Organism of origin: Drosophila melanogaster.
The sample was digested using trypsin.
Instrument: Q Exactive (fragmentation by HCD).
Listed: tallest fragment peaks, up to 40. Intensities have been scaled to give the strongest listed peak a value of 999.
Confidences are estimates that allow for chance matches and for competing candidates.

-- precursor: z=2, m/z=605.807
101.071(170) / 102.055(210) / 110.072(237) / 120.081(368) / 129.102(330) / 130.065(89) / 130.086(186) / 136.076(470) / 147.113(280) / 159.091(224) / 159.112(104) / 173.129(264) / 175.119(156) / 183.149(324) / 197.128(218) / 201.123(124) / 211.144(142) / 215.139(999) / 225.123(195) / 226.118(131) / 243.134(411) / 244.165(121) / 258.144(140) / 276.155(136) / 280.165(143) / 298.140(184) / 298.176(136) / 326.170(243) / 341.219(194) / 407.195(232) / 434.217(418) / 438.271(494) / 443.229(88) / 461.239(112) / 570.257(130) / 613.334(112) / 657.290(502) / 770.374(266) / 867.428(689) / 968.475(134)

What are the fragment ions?
a2 at 215.139, y7 at 867.428, y5 at 657.290, immonium Y at 136.076, y7²⁺ at 434.217, b2 at 243.134, y1-H2O at 129.102, internal PL-CO at 183.149, y1 at 147.113, y6 at 770.374, internal LS-CO at 173.129, b3-H2O at 326.170, y3 at 407.195, a1 at 102.055, b2-H2O at 225.123, y1-NH3 at 130.086, internal PLS-H2O at 280.165, internal PL at 211.144, y2-H2O at 258.144, y2 at 276.155, internal PLS at 298.176, y8 at 968.475, y4 at 570.257, internal LS at 201.123, internal PLSY at 461.239

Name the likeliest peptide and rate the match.
- ELTPLSYMEK - 99%

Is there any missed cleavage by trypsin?
No.